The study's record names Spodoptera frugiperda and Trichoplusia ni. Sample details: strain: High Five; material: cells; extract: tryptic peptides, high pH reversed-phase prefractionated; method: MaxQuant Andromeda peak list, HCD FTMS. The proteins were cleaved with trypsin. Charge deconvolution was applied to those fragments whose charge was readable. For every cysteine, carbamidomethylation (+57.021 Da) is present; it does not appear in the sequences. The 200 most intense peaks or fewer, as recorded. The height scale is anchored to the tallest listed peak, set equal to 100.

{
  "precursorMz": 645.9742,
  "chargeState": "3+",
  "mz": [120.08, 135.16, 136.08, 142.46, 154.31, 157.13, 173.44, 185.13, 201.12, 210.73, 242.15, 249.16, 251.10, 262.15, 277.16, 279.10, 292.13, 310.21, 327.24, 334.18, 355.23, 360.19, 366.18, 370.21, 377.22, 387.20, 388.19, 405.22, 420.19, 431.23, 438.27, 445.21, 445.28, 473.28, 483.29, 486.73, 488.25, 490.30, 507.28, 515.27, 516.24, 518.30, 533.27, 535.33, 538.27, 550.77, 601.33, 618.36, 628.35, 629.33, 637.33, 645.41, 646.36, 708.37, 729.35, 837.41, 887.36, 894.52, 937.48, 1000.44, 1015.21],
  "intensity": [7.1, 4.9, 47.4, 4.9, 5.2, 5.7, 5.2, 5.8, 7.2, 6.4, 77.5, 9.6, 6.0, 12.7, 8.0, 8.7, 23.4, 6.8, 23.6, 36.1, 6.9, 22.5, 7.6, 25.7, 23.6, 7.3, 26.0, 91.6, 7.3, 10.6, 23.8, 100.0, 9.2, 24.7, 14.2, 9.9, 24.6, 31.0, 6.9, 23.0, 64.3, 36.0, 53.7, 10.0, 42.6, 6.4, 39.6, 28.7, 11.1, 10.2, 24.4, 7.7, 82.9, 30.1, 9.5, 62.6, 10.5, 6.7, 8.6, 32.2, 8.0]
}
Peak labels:
ion	m/z
imm(F)	120.08
imm(Y)	136.08
a2	251.10
y2	262.15
b2	279.10
y4	538.27
y5	637.33
y6	708.37
y7	837.41
b7	887.36
b8	1000.44
Ranking:
- YDLEDHNLVEAVFESR [99%]
PTMs: none; Intensity explained: 20%; Bond coverage: 8 of 15; Source protein: Centromere-associated protein E-like isoform X1 (LOC113507252, A0A7E5X0I2); Protein positions: 2696-2711; Species: Trichoplusia ni; Precursor neutral mass: 1934.901 Da